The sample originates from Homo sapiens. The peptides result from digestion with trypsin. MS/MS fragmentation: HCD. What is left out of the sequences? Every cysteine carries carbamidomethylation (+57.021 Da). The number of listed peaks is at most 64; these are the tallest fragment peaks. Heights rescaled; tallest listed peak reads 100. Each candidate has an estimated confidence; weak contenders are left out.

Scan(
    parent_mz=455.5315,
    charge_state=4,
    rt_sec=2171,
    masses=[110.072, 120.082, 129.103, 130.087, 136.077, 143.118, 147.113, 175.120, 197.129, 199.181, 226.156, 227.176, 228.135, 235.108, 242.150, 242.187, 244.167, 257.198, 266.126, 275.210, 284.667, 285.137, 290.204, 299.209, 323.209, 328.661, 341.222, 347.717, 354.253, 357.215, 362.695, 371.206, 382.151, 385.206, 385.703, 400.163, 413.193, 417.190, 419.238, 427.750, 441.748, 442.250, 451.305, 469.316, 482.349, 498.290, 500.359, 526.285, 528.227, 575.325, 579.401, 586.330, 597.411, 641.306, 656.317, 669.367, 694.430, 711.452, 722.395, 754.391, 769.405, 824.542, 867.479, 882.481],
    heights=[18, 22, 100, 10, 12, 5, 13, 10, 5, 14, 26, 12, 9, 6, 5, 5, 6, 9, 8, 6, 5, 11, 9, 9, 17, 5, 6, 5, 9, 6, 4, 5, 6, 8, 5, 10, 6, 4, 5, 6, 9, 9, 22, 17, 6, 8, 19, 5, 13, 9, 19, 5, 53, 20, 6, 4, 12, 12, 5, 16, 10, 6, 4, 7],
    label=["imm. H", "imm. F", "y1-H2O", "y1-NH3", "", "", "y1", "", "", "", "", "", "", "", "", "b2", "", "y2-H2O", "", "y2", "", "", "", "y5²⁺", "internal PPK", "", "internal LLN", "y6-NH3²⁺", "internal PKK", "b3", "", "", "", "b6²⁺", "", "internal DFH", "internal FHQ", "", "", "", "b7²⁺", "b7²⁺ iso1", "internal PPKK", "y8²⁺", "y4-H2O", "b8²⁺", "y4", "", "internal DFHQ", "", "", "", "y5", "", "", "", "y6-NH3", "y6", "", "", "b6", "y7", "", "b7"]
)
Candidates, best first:
#1 LKDFHQLLLNPPKKK (confidence 99%)
PTMs: none | Calculated monoisotopic mass: 1818.0880 Da | Precursor error: +4.9 ppm | Cleavages seen: 10 of 14 | Source protein: Serine/threonine-protein phosphatase 6 regulatory subunit 2 (PPP6R2, O75170) | Protein positions: 312-326 | Organism: Homo sapiens